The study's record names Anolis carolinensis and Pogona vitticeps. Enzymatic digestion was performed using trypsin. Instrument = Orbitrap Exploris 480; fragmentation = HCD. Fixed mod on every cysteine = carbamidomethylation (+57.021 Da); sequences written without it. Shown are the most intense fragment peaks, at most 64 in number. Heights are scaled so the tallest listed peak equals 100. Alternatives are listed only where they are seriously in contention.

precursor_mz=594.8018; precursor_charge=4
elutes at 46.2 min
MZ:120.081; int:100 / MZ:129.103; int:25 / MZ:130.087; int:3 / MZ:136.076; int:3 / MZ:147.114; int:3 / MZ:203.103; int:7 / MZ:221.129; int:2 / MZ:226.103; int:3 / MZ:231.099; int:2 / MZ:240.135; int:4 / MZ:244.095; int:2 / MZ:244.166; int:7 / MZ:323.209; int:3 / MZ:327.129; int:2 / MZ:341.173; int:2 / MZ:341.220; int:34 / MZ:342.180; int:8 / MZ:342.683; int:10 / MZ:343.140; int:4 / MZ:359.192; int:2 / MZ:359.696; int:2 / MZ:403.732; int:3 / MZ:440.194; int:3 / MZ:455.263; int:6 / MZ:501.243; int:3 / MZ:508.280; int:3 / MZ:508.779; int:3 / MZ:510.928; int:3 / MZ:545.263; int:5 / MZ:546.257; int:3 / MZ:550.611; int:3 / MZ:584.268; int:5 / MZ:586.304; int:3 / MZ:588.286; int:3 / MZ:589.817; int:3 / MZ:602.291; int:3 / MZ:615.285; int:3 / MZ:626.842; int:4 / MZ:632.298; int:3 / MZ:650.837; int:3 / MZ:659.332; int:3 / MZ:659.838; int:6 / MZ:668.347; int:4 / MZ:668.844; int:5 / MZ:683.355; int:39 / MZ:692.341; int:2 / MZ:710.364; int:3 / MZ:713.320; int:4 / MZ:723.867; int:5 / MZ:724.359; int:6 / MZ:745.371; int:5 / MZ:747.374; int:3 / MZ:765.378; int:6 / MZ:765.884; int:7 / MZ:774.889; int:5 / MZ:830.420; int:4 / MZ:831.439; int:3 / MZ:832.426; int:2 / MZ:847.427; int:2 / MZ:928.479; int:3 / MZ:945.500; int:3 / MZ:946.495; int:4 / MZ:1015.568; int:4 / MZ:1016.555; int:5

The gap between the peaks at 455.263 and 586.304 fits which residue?
They sit 131.041 apart, and that matches methionine (M) (residue mass 131.040).

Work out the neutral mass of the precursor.
2375.178 Da, obtained as 4 × (m/z − 1.00728).

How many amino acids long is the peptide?
Length: 21 residues.

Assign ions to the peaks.
147.114 → y1 +K
244.166 → y2 +P
341.220 → y3 +P
455.263 → y4 +N
586.304 → y5 +M
683.355 → y6 +P
342.180 → y6^2
830.420 → y7 +F
765.884 → y13^2
510.928 → y13^3
231.099 → b2 +TE
359.192 → b3 +K
545.263 → b5 +GE
632.298 → b6 +S
745.371 → b7 +L
945.500 → b9 +TV
659.332 → b12^2 +KED
847.427 → b15^2 +QTF
129.103 → y1-H2O
130.087 → y1-NH3
323.209 → y3-H2O
928.479 → b9-NH3
765.378 → b14-NH3^2
203.103 → a2
244.095 → internal-DQ
120.081 → imm(F)

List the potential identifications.
TEKGESLTVKEDQTFPMNPPK
Confidence in the match: secure, 99%

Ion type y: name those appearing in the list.
y1, y2, y3, y4, y5, y6, y7 and y13.

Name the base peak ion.
Ion imm(F) is the peak at m/z 120.081: the immonium ion of phenylalanine.

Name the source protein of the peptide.
Myosin-4-like (LOC110075058, A0ABM5FMB9, Pogona vitticeps), residues 64 to 84.

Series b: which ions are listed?
b2, b3, b5, b6, b7, b9, b12 and b15.